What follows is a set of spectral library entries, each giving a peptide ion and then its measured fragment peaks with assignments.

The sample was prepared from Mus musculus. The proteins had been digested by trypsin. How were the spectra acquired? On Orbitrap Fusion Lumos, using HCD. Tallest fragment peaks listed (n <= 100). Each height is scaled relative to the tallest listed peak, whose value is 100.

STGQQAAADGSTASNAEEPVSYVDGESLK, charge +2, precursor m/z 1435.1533
147.11 ... 4 [y1]
186.09 ... 6 [internal-GQ]
189.09 ... 4 [b2]
200.10 ... 2 [internal-QA]
257.12 ... 4 [internal-QQ]
260.20 ... 4 [y2]
263.14 ... 4
287.13 ... 4 [internal-TGQ]
297.12 ... 3
311.13 ... 3
314.15 ... 5 [internal-GQQ]
339.13 ... 2
347.23 ... 16 [y3]
356.16 ... 4 [b4-H2O]
374.17 ... 8 [b4]
382.17 ... 3
385.18 ... 3 [internal-GQQA]
391.19 ... 5
415.19 ... 3 [internal-TGQQ]
439.19 ... 4
445.20 ... 3
450.16 ... 2
456.22 ... 3
457.20 ... 3
462.23 ... 2
467.19 ... 6
476.27 ... 3 [y4]
484.22 ... 5 [b5-H2O]
485.20 ... 6 [b5-NH3]
486.23 ... 2
502.23 ... 11 [b5]
520.21 ... 4
527.26 ... 2
528.24 ... 5
533.29 ... 37 [y5]
537.24 ... 5
538.22 ... 8
546.29 ... 2 [internal-PVSYV]
555.25 ... 9 [b6-H2O]
556.23 ... 7 [b6-NH3]
573.26 ... 15 [b6]
591.25 ... 3
599.28 ... 3
608.28 ... 6
609.26 ... 6
625.26 ... 3
626.29 ... 8 [b7-H2O]
627.27 ... 5 [b7-NH3]
642.28 ... 3
644.30 ... 13 [b7]
648.32 ... 31 [y6]
661.32 ... 5 [internal-PVSYVD]
679.31 ... 4
680.30 ... 3
697.33 ... 6 [b8-H2O]
698.32 ... 4
704.28 ... 2
715.34 ... 11 [b8]
747.39 ... 27 [y7]
812.36 ... 4 [b9-H2O]
813.34 ... 2 [b9-NH3]
830.36 ... 10 [b9]
846.36 ... 4
847.38 ... 5
869.38 ... 3 [b10-H2O]
887.39 ... 4 [b10]
910.45 ... 21 [y8]
934.41 ... 3
956.41 ... 4 [b11-H2O]
957.39 ... 2 [b11-NH3]
974.42 ... 4 [b11]
979.48 ... 3 [y9-H2O]
997.48 ... 46 [y9]
1039.44 ... 3
1048.48 ... 2
1057.45 ... 5 [b12-H2O]
1075.45 ... 3 [b12]
1096.55 ... 5 [y10]
1104.44 ... 3
1110.47 ... 3
1128.49 ... 5 [b13-H2O]
1146.49 ... 3 [b13]
1175.60 ... 5 [y11-H2O]
1193.60 ... 100 [y11]
1304.64 ... 7 [y12-H2O]
1322.65 ... 25 [y12]
1347.57 ... 2 [b15]
1401.60 ... 2 [b16-NH3]
1417.61 ... 5
1418.60 ... 5 [b16]
1451.69 ... 14 [y13]
1522.73 ... 14 [y14]
1628.77 ... 6
1636.77 ... 11 [y15]
1659.67 ... 3 [b18-NH3]
1676.70 ... 4 [b18]
1723.80 ... 16 [y16]
1794.84 ... 10 [y17]
1895.89 ... 7 [y18]
1982.93 ... 3 [y19]
Match confidence: secure, 99%

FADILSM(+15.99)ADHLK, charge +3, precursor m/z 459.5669
110.07 ... 3 [imm. H]
120.08 ... 67 [imm. F]
123.12 ... 2
129.10 ... 6 [y1-H2O]
130.07 ... 1
130.09 ... 5 [y1-NH3]
133.09 ... 4
136.08 ... 2
141.07 ... 4
141.10 ... 4
147.11 ... 9 [y1]
156.08 ... 3
159.08 ... 3
159.09 ... 4
173.13 ... 2
175.12 ... 9
177.11 ... 1
187.07 ... 5
187.09 ... 2
191.12 ... 14 [a2]
197.13 ... 2
199.18 ... 59
201.12 ... 19
202.11 ... 2
212.10 ... 2
215.14 ... 4
216.10 ... 2
216.12 ... 4
219.11 ... 6 [b2]
227.10 ... 3
227.18 ... 34
229.12 ... 8
230.11 ... 1
231.10 ... 2
233.16 ... 8
241.08 ... 1
243.13 ... 2
244.09 ... 3
245.19 ... 2
260.20 ... 7 [y2]
261.16 ... 2
272.18 ... 3
300.15 ... 4 [internal-ADI]
300.17 ... 3
302.11 ... 2
303.18 ... 2
305.18 ... 1
311.17 ... 3
324.13 ... 1 [internal-ADH]
328.13 ... 2
329.18 ... 2
331.67 ... 2
334.14 ... 6 [b3]
337.18 ... 2
340.26 ... 2
345.19 ... 1
345.69 ... 2
373.18 ... 3
375.22 ... 1
390.21 ... 24
397.26 ... 4 [y3]
409.20 ... 2 [y7 2+]
419.23 ... 2 [a4]
447.22 ... 1 [b4]
465.74 ... 3 [y8 2+]
493.30 ... 1
512.28 ... 2 [y4]
548.32 ... 3
548.82 ... 5
557.32 ... 3
557.82 ... 6
559.27 ... 2
560.26 ... 2
561.30 ... 6
576.29 ... 31
577.29 ... 52
583.32 ... 5 [y5]
614.36 ... 6
666.36 ... 3 [y6-CH4SO]
671.28 ... 2
672.36 ... 2
673.35 ... 2
689.37 ... 33
690.38 ... 100
730.35 ... 4 [y6]
731.41 ... 5
753.39 ... 9 [y7-CH4SO]
799.38 ... 2 [y7-H2O]
802.46 ... 3
803.46 ... 19
817.39 ... 14 [y7]
846.43 ... 3
855.55 ... 1
856.55 ... 2
866.47 ... 6 [y8-CH4SO]
930.47 ... 7 [y8]
967.53 ... 2
968.53 ... 2
984.59 ... 2
985.59 ... 3
Match confidence: secure, 99%

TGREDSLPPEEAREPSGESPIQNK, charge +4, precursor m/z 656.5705
129.10 ... 8 [y1-H2O]
130.09 ... 2 [y1-NH3]
136.08 ... 3
147.11 ... 6 [y1]
175.12 ... 2
185.09 ... 2 [internal-PS]
195.11 ... 2 [y3 2+]
199.11 ... 2 [internal-PE-CO]
226.12 ... 4
227.10 ... 3 [internal-PE]
242.15 ... 2 [internal-IQ]
243.11 ... 2 [internal-QN]
244.09 ... 2
244.13 ... 3 [y2-NH3]
261.16 ... 11 [y2]
272.12 ... 3
300.18 ... 3 [y5 2+]
332.15 ... 5
339.20 ... 2 [internal-PIQ]
357.18 ... 4
366.19 ... 13
371.18 ... 2 [b7-H2O 2+]
371.20 ... 4 [y3-H2O]
372.19 ... 4 [y3-NH3]
377.13 ... 2
380.19 ... 2 [b7 2+]
389.21 ... 5 [y3]
402.72 ... 2
405.71 ... 2
414.71 ... 6
419.71 ... 3 [b8-H2O 2+]
428.71 ... 3 [b8 2+]
527.78 ... 2
548.24 ... 10
559.25 ... 10 [b5]
576.27 ... 3
583.95 ... 2
585.26 ... 2
589.96 ... 15 [y16 3+]
590.77 ... 3
599.35 ... 9 [y5]
616.31 ... 3
616.63 ... 4
618.28 ... 3 [a6]
621.32 ... 2
622.31 ... 84 [y17 3+]
624.78 ... 4
628.27 ... 8 [b6-H2O]
633.78 ... 10
641.76 ... 3
646.28 ... 34 [b6]
647.80 ... 4
648.34 ... 6
648.83 ... 2
682.31 ... 2
686.38 ... 5 [y6]
701.36 ... 2
706.86 ... 5 [y13 2+]
712.33 ... 3 [internal-PEEARE]
713.35 ... 2
724.85 ... 3
729.35 ... 5
731.37 ... 41 [a7]
738.85 ... 8
741.35 ... 9 [b7-H2O]
743.33 ... 3
754.36 ... 3
759.36 ... 100 [b7]
771.38 ... 8 [y14 2+]
802.88 ... 7
803.43 ... 4
804.43 ... 11
811.88 ... 2
826.90 ... 2 [y15-H2O 2+]
827.40 ... 3 [y15-NH3 2+]
835.90 ... 11 [y15 2+]
859.90 ... 3
860.40 ... 4
864.42 ... 2
866.41 ... 2
866.92 ... 3
867.41 ... 4 [b16-H2O 2+]
868.41 ... 4
872.45 ... 2 [y8]
875.42 ... 3 [y16-H2O 2+]
875.92 ... 7 [y16-NH3 2+]
884.43 ... 76 [y16 2+]
924.44 ... 3 [y17-NH3 2+]
927.45 ... 2
932.96 ... 21 [y17 2+]
969.44 ... 4 [b18 2+]
981.50 ... 3
1050.50 ... 2
1056.53 ... 3 [y10]
1082.48 ... 5
1169.50 ... 5
1266.55 ... 3
1351.65 ... 4
1379.64 ... 5
1507.71 ... 3
Match confidence: secure, 99%